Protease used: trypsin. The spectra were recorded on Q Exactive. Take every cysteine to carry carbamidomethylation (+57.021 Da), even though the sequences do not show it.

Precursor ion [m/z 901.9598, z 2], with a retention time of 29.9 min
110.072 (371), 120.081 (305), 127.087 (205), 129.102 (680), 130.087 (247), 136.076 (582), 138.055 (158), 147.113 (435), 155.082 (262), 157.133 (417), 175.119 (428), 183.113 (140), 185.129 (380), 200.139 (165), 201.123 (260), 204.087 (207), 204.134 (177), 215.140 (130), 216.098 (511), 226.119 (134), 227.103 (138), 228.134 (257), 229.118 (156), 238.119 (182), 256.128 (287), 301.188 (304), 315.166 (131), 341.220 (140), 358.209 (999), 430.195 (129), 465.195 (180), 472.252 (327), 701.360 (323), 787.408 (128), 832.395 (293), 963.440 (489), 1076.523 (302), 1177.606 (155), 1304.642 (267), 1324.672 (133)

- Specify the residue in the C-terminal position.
  Lysine, written K.

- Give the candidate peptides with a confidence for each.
  AISQVDLLMMTQNPGGK [0.99]

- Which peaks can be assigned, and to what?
  internal-PG-CO 127.087, y1-H2O 129.102, y1-NH3 130.087, y1 147.113, internal-PG 155.082, a2 157.133, internal-IS-H2O 183.113, b2 185.129, internal-QV-CO 200.139, internal-IS 201.123, y2 204.134, internal-SQ 216.098, internal-QV 228.134, internal-DL 229.118, internal-SQV 315.166, y4 358.209, internal-SQVD 430.195, y5 472.252, y7 701.360, y8 832.395, y9 963.440, y10 1076.523, y12 1304.642

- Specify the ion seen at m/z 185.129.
  The peak at m/z 185.129 is assigned to b2, which represents the first 2 residues (AI), charge 1+.

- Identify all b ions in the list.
  b2.

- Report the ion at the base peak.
  m/z 358.209 is due to y4, that is, the last 4 residues (PGGK), charge 1+.

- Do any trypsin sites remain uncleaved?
  Missed cleavages: none.